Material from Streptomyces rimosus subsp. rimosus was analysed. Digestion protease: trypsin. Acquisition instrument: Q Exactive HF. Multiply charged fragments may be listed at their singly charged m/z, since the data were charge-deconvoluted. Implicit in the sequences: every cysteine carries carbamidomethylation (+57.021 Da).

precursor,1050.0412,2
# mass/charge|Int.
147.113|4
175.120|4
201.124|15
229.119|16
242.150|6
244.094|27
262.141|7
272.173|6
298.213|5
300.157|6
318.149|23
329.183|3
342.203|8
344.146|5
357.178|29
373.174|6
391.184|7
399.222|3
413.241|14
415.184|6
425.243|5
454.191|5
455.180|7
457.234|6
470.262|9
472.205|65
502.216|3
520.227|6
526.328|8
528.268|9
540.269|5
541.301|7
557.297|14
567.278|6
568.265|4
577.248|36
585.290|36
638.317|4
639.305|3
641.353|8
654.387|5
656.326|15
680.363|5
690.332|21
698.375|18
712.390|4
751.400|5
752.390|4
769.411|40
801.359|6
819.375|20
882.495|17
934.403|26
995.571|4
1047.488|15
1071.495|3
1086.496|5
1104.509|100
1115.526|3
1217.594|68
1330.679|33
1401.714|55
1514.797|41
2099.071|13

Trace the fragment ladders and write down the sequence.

Precursor m/z 1050.0412, charge 2+, neutral mass 2098.068 Da.

We read the y series from the C-terminus, starting from water plus a proton (19.018):
y1 147.113: +128.095 = K
y2 262.141: +115.028 = D
y3 391.184: +129.043 = E
y4 520.227: +129.043 = E
y5 577.248: +57.021 = G
y6 690.332: +113.084 = L/I
y7 819.375: +129.043 = E
y8 934.403: +115.028 = D
y9 1047.488: +113.085 = L/I
y10 1104.509: +57.021 = G
y11 1217.594: +113.085 = L/I
y12 1330.679: +113.085 = L/I
y13 1401.714: +71.035 = A
y14 1514.797: +113.083 = L/I
Step from the last y ion to MH+: 584.28 = a gap of unknown composition

From the N-terminus, the b series, with one proton (1.007) as its origin:
b2 229.119: +228.112 = possibly D + L/I, or E + V, or M + P
b3 357.178: +128.059 = Q
b4 472.205: +115.027 = D
b5 585.290: +113.085 = L/I
b6 698.375: +113.085 = L/I
b7 769.411: +71.036 = A
b8 882.495: +113.084 = L/I
b9 995.571: +113.076 = L/I

Combined: <gap 228.112>QDLLALLGLDELGEEDK. These steps give only the mass of each gap. L is written for L/I.

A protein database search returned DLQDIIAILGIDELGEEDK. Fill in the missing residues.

DL accounts for the 228.112 gap (calc. 228.111).
Calculated mass 2098.068 Da; observed 2098.068 Da.

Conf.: secure, 99%
Annotated peaks: y1 147.11 | a2 201.12 | b2 229.12 | LQ internal 242.15 | QD internal 244.09 | y2 262.14 | IIA internal 298.21 | ELG internal 300.16 | a3 329.18 | DII internal 342.20 | b3 357.18 | y3-H2O 373.17 | y3 391.18 | LGID internal 399.22 | DIIA internal 413.24 | GIDE internal 415.18 | b4-H2O 454.19 | b4-NH3 455.18 | LQDI internal 470.26 | b4 472.21 | y4-H2O 502.22 | y4 520.23 | a5 557.30 | b5-H2O 567.28 | b5-NH3 568.27 | y5 577.25 | b5 585.29 | b6-H2O 680.36 | y6 690.33 | b6 698.38 | b7-H2O 751.40 | b7-NH3 752.39 | b7 769.41 | y7-H2O 801.36 | y7 819.38 | b8 882.50 | y8 934.40 | b9 995.57 | y9 1047.49 | y10-H2O 1086.50 | y10 1104.51 | y11 1217.59 | y12 1330.68 | y13 1401.71 | y14 1514.80 | p 2099.07